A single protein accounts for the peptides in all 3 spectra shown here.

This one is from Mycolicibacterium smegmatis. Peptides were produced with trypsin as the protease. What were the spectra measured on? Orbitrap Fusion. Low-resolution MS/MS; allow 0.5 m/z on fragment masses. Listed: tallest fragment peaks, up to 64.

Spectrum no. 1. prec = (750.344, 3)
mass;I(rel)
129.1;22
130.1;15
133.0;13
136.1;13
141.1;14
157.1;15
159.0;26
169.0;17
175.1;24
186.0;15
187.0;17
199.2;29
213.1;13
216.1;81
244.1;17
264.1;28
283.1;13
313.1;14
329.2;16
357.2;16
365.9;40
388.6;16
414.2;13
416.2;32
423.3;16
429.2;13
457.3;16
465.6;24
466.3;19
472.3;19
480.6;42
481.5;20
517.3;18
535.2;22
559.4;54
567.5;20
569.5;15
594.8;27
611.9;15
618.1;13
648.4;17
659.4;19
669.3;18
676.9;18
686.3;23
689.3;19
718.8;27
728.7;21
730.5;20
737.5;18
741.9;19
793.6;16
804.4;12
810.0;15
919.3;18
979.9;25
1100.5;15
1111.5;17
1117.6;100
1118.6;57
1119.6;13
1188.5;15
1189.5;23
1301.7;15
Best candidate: C(cam)MGGEIQATLAPTDDEERQK
Assignment confidence: 0.99
What each peak is:
m/z 216.1: y3 2+
m/z 689.3: y5
m/z 804.4: y6
m/z 919.3: y7
m/z 1117.6: y9
m/z 559.4: y9 2+
m/z 1188.5: y10
m/z 594.8: y10 2+
m/z 1301.7: y11
m/z 737.5: y13 2+
m/z 535.2: b5
m/z 648.4: b6
m/z 129.1: y1-H2O
m/z 414.2: y3-NH3
m/z 1100.5: y9-NH3
m/z 133.0: a1
m/z 264.1: a2
m/z 1118.6: y9 isotope

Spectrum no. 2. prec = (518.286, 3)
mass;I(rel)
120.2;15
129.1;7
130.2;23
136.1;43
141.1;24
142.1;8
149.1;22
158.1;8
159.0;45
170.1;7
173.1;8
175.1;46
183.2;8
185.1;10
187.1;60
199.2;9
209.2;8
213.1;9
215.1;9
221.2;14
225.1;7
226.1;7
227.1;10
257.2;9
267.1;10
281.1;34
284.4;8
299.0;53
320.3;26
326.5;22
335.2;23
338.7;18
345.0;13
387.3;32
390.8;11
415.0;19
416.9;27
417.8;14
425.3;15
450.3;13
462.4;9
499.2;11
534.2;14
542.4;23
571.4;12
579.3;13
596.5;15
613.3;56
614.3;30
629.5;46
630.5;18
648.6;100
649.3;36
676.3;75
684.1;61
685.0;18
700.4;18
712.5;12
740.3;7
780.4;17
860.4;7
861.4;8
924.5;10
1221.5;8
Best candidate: GEAPDRNLALELVR
Assignment confidence: 0.99
What each peak is:
m/z 175.1: y1
m/z 387.3: y3
m/z 629.5: y5
m/z 700.4: y6
m/z 542.4: y9 2+
m/z 648.6: y11 2+
m/z 684.1: y12 2+
m/z 187.1: b2
m/z 740.3: b7
m/z 924.5: b9
m/z 158.1: y1-NH3
m/z 257.2: y2-NH3
m/z 170.1: b2-NH3
m/z 159.0: a2
m/z 630.5: y5 isotope

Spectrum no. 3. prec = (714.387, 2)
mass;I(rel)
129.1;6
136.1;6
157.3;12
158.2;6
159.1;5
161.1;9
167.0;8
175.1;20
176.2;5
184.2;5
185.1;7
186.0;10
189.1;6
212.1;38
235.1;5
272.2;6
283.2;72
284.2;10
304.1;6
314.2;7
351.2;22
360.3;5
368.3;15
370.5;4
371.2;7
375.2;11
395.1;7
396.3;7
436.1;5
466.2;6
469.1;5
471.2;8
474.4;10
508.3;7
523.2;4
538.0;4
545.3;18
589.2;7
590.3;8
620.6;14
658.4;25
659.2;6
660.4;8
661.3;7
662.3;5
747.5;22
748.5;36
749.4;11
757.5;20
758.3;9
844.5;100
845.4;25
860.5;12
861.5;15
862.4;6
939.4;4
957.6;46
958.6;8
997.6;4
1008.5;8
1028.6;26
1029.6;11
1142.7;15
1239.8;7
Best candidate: GMPNAISVLAVAER
Assignment confidence: 0.99
What each peak is:
m/z 175.1: y1
m/z 304.1: y2
m/z 375.2: y3
m/z 474.4: y4
m/z 545.3: y5
m/z 658.4: y6
m/z 757.5: y7
m/z 844.5: y8
m/z 957.6: y9
m/z 1028.6: y10
m/z 1142.7: y11
m/z 1239.8: y12
m/z 620.6: y12 2+
m/z 189.1: b2
m/z 471.2: b5
m/z 161.1: a2
m/z 659.2: y6 isotope
m/z 758.3: y7 isotope
m/z 845.4: y8 isotope
m/z 958.6: y9 isotope
m/z 1029.6: y10 isotope

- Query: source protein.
  Fructose-1,6-bisphosphatase (glpX, I7FJN7).

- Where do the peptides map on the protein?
  GEAPDRNLALELVR (25-38), GMPNAISVLAVAER (123-136), CMGGEIQATLAPTDDEERQK (251-270).

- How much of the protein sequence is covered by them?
  48 of its 361 residues (13%).